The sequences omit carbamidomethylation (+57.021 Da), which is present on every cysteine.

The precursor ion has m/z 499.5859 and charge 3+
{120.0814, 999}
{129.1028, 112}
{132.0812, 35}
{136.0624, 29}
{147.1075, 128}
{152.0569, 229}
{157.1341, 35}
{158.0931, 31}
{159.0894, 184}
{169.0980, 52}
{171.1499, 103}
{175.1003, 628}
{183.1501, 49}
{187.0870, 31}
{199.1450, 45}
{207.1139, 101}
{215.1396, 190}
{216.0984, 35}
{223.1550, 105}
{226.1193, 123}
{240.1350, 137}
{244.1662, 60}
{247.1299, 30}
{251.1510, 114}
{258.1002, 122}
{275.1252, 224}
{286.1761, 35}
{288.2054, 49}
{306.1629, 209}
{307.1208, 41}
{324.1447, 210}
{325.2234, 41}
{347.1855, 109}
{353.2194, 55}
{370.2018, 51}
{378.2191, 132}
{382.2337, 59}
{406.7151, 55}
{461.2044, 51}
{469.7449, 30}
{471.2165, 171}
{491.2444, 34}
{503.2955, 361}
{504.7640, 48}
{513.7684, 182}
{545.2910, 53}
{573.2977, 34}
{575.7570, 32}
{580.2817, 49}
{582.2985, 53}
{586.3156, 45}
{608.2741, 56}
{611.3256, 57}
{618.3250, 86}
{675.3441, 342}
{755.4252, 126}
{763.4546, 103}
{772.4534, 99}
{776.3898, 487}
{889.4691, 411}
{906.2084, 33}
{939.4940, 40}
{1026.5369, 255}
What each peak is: y2 +LR 288.21 | y4 +SQ 503.30 | y5 +D 618.33 | y6 +G 675.34 | y7 +T 776.39 | y8 +L 889.47 | y9 +H 1026.54 | y9^2 513.77 | y10^2 +H 582.30 | b3 +FWH 471.22 | b4 +H 608.27 | y1-NH3 158.09 | y9-H2O^2 504.76 | y10-H2O^2 573.30 | a2 306.16 | a4 580.28 | int. LT 215.14 | int. SQ 216.10 | int. HL-CO 223.16 | int. HH-CO 247.13 | int. HL 251.15 | int. HH 275.13 | int. WH 324.14 | int. WHH 461.20 | Imm-F 120.08 | Imm-W 159.09
Proposed sequence: FWHHLTGDSQLR
Conf.: confident, 99%
Mods: none | Elemental formula: C68H97N21O18 | Share of listed intensity explained: 60% | Bonds covered: 8 of 11 | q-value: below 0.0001 | From protein: L-fuconate dehydratase (BruAb1_0240, Q57FD7) | Organism: Brucella abortus | Residues whose order the peaks leave open: F1-W2, S9-Q10, L11-R12

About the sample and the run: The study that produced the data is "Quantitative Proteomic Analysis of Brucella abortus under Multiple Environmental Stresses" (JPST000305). The sample was taken from Brucella abortus. Cells were washed, sonicated in lysis buffer, then proteins were reduced, alkylated and trypsin-digested in solution. Nano-LC C18, 195 min gradient, Q Exactive HF, data-dependent top-15 HCD, label-free quantification with Proteome Discoverer/SEQUEST. Conditions of this sample: strain: 104-M; material: cells. Enzyme used for proteolysis: trypsin.